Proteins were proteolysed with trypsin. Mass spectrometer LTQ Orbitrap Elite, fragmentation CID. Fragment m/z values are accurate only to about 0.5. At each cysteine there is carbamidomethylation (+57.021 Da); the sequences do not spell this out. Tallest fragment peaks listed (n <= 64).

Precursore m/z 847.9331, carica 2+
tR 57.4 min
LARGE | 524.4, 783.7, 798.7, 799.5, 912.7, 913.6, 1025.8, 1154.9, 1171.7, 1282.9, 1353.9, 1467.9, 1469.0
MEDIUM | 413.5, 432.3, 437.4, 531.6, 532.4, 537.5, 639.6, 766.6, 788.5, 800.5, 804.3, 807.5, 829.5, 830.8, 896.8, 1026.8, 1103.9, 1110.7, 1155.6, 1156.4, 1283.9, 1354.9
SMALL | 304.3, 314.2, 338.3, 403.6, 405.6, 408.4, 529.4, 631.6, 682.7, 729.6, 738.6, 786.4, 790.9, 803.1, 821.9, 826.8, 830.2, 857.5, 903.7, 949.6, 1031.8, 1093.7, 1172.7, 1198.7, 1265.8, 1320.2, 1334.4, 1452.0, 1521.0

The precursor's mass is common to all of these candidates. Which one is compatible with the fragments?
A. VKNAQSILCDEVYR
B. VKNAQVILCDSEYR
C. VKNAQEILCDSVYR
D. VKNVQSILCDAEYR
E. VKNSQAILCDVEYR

Best fit: C

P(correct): 0.99
Labelled peaks: y2 (338.3), b4 (413.5), y3 (437.4), y4 (524.4), y5 (639.6), b7-NH3 (766.6), b7 (783.7), y13++ (798.7), y6 (799.5), y6 isotope (800.5), b8 (896.8), y7 (912.7), y7 isotope (913.6), y8 (1025.8), y8 isotope (1026.8), y9 (1154.9), b10 (1171.7), b10 isotope (1172.7), y10-NH3 (1265.8), y10 (1282.9), y10 isotope (1283.9), y11 (1353.9), y11 isotope (1354.9), y12 (1467.9), y12 isotope (1469.0), b13 (1521.0)